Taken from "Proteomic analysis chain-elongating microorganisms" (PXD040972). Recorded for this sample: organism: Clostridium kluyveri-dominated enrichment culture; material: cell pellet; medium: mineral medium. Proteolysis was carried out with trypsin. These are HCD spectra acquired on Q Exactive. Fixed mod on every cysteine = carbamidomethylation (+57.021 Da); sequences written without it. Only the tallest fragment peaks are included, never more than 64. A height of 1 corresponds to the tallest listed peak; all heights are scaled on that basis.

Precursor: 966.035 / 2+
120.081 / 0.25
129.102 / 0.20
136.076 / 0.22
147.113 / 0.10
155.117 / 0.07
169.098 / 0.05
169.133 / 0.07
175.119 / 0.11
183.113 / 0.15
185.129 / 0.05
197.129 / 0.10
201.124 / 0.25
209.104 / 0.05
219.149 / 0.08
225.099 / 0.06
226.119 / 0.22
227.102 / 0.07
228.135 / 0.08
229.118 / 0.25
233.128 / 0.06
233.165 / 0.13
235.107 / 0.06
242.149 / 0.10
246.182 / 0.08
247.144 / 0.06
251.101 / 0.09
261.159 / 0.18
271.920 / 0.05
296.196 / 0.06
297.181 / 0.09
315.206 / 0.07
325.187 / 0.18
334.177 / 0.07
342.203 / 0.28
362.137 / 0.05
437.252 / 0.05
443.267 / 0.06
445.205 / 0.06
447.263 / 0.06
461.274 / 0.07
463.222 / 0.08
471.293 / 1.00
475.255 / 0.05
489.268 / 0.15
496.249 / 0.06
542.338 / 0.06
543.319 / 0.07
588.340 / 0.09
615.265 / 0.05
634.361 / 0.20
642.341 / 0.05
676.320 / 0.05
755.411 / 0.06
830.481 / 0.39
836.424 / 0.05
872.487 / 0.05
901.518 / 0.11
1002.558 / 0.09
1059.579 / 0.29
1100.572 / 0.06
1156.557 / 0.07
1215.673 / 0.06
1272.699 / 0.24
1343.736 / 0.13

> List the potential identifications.
- N[+0.9840]IIFVAGGVGTAPVYPQVK	0.98

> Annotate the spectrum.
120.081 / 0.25 [imm F]
129.102 / 0.20 [y1-18]
136.076 / 0.22 [imm Y]
147.113 / 0.10 [y1]
155.117 / 0.07 [n/a]
169.098 / 0.05 [AP internal]
169.133 / 0.07 [PV-28 internal]
175.119 / 0.11 [n/a]
183.113 / 0.15 [n/a]
185.129 / 0.05 [n/a]
197.129 / 0.10 [PV internal]
201.124 / 0.25 [a2]
209.104 / 0.05 [n/a]
219.149 / 0.08 [FV-28 internal]
225.099 / 0.06 [n/a]
226.119 / 0.22 [PQ internal]
227.102 / 0.07 [n/a]
228.135 / 0.08 [QV internal]
229.118 / 0.25 [b2]
233.128 / 0.06 [n/a]
233.165 / 0.13 [IF-28 internal]
235.107 / 0.06 [n/a]
242.149 / 0.10 [n/a]
246.182 / 0.08 [y2]
247.144 / 0.06 [FV internal]
251.101 / 0.09 [n/a]
261.159 / 0.18 [IF internal]
271.920 / 0.05 [n/a]
296.196 / 0.06 [n/a]
297.181 / 0.09 [n/a]
315.206 / 0.07 [n/a]
325.187 / 0.18 [PQV internal]
334.177 / 0.07 [n/a]
342.203 / 0.28 [b3]
362.137 / 0.05 [n/a]
437.252 / 0.05 [n/a]
443.267 / 0.06 [n/a]
445.205 / 0.06 [n/a]
447.263 / 0.06 [n/a]
461.274 / 0.07 [a4]
463.222 / 0.08 [n/a]
471.293 / 1.00 [y4]
475.255 / 0.05 [n/a]
489.268 / 0.15 [b4]
496.249 / 0.06 [n/a]
542.338 / 0.06 [n/a]
543.319 / 0.07 [n/a]
588.340 / 0.09 [b5]
615.265 / 0.05 [n/a]
634.361 / 0.20 [y5]
642.341 / 0.05 [n/a]
676.320 / 0.05 [n/a]
755.411 / 0.06 [b8-18]
830.481 / 0.39 [y7]
836.424 / 0.05 [n/a]
872.487 / 0.05 [b9]
901.518 / 0.11 [y8]
1002.558 / 0.09 [y9]
1059.579 / 0.29 [y10]
1100.572 / 0.06 [n/a]
1156.557 / 0.07 [n/a]
1215.673 / 0.06 [y12]
1272.699 / 0.24 [y13]
1343.736 / 0.13 [y14]

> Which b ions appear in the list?
b2, b3, b4, b5 and b9.